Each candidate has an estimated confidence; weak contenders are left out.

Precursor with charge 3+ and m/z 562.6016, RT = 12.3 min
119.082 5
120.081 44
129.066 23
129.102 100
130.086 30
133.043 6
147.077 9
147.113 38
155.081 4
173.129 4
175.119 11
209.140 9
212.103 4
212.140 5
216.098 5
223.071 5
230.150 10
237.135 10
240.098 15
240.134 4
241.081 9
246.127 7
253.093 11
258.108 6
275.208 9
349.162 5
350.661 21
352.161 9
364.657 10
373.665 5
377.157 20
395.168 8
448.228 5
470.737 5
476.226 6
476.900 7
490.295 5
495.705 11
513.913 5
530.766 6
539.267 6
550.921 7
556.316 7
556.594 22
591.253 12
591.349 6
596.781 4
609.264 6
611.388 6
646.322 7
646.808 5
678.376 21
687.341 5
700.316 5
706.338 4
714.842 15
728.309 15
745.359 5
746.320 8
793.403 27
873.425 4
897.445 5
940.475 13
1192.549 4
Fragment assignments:
- y1 +K, 147.113
- y2 +K, 275.208
- y4 +NT, 490.295
- y5 +T, 591.349
- y6 +S, 678.376
- y7 +D, 793.403
- y8 +F, 940.475
- y8 2+, 470.737
- y9 2+ +H, 539.267
- y10 +D, 1192.549
- y10 2+, 596.781
- y11 2+ +V, 646.322
- y12 2+ +H, 714.842
- y12 3+, 476.900
- b2 +EQ, 258.108
- b3 +H, 395.168
- b5 +VD, 609.264
- b6 +H, 746.320
- b6 2+, 373.665
- y1-H2O, 129.102
- y1-NH3, 130.086
- y9-NH3 2+, 530.766
- y12-NH3 2+, 706.338
- b2-H2O, 240.098
- b2-NH3, 241.081
- b3-H2O, 377.157
- b4-H2O, 476.226
- b5-H2O, 591.253
- b6-H2O, 728.309
- b6-H2O 2+, 364.657
- b8-H2O 2+, 495.705
- p-H2O 3+, 556.594
- HV-CO internal, 209.140
- TK-H2O internal, 212.140
- TN internal, 216.098
- TK internal, 230.150
- HV internal, 237.135
- DH internal, 253.093
- HVD internal, 352.161
- imm. F, 120.081
Candidates, best first: {"EQHVDHFDSTNTKK": "very high"}
Modifications: none
Monoisotopic mass: 1684.7805 Da
Precursor error: +1.5 ppm
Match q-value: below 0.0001
Neutral mass: 1684.783 Da
Residues the ladder does not order: E1-Q2, N11-T12

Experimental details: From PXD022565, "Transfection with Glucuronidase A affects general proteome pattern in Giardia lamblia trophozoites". The sample was taken from Giardia duodenalis assemblage B. Sample details: strain: WBC6; material: trophozoites; genotype: wild type (untransfected); medium: modified TYI-S-33. Proteins were cut into peptides with trypsin. Data were collected with HCD fragmentation on Q Exactive HF.